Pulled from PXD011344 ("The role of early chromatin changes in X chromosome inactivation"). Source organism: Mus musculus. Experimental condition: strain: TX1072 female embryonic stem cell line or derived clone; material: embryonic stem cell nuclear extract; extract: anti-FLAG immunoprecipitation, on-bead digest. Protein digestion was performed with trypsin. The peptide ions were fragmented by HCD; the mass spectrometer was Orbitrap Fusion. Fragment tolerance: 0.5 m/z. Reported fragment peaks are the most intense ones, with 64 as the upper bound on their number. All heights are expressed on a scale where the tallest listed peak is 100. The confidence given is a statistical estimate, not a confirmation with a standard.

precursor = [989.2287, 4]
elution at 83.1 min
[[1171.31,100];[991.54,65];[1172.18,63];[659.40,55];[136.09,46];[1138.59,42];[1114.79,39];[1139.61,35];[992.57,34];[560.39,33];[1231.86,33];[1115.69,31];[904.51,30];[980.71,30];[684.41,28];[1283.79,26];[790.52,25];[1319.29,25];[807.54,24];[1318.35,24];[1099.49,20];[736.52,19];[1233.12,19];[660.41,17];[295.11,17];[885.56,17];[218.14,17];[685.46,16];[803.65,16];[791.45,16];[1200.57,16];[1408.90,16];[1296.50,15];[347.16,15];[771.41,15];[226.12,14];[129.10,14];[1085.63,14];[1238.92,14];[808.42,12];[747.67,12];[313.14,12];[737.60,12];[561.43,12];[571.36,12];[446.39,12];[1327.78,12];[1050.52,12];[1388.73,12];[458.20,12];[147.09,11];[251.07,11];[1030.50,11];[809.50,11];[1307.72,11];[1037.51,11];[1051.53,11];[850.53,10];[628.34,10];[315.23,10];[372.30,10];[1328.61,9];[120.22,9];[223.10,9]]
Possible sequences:
1. KQNSLLSEGQDYELEEVQHIPQSYFSNMVNVEAK [near certain, 99%]
Elemental formula: C172H265N45O60S
Monoisotopic mass: 3952.8789 Da
Error: +1.7 ppm
Intensity explained: 66%
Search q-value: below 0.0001
Organism: Mus musculus
Observed mass: 3952.886 Da
Ions assigned:
120.22	imm(F)
129.10	y1-H2O or b2^2
136.09	imm(Y)
147.09	y1
218.14	y2
347.16	y3
446.39	y4
458.20	b4
560.39	y5
561.43	y5 M+1
571.36	b5
659.40	y6
660.41	y6 M+1
684.41	b6
685.46	b6 M+1
771.41	b7
790.52	y7
791.45	y7 M+1
803.65	b14^2
904.51	y8
991.54	y9
992.57	y9 M+1
1085.63	b10
1099.49	b28^3
1114.79	b19^2
1138.59	y10
1139.61	y10 M+1
1171.31	b20^2
1200.57	b11
1231.86	y21^2
1283.79	b22^2
1296.50	y22^2
1318.35	b23-H2O^2
1388.73	y12
1408.90	b24^2